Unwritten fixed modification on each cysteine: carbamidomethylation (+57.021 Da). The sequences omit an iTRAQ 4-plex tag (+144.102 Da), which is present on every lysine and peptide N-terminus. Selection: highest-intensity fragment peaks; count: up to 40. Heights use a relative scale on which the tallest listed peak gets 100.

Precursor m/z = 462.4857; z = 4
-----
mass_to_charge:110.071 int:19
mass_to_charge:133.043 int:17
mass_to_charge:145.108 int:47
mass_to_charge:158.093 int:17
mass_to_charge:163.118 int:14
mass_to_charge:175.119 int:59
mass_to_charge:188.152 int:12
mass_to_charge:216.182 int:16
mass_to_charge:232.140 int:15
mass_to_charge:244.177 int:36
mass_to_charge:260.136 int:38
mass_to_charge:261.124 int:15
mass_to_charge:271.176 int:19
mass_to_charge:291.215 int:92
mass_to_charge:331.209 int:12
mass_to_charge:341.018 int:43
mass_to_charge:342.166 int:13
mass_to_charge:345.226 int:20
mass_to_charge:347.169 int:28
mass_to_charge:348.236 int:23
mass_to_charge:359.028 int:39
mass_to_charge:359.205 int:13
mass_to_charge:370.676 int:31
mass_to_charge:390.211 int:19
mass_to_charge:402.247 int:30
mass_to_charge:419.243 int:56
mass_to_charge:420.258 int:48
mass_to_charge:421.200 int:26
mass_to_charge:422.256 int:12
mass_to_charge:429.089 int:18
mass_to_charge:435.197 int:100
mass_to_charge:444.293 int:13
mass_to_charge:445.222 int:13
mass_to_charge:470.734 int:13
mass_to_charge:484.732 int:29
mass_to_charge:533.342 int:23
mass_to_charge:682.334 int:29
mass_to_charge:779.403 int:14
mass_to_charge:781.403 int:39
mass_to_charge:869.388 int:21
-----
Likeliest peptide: DAHSQGEVVSCLEK (confidence 99%)
PTMs: only the fixed ones; Molecular formula: C71[13C]6H127N21[15N]2O27S; Calculated mass: 1845.9134 Da; Explained intensity: 46%; Cleavages seen: 8 of 13; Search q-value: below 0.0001; Taxon: Mus musculus; Order not fixed by the main ion series: A2-Q5, V9-C11
Marked peaks: H immonium = 110.071, C(cam) immonium = 133.043, intact tag = 145.108, a1 = 232.140, b1 = 260.136, y1 = 291.215, b5^2+ = 342.166, b6^2+ = 370.676, y2-18 = 402.247, y2 = 420.258, b7^2+ = 435.197, b8^2+ = 484.732, y3 = 533.342, b7 = 869.388

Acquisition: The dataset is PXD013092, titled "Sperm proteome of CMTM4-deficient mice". Sampled organism(s): Mus musculus. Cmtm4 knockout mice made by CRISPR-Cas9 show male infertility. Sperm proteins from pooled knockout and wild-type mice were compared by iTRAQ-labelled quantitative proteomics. Sample conditions: material: sperm; itraq mix: Cmtm4 knockout and wild type. Digestion enzyme: trypsin. The peptides were measured on Q Exactive.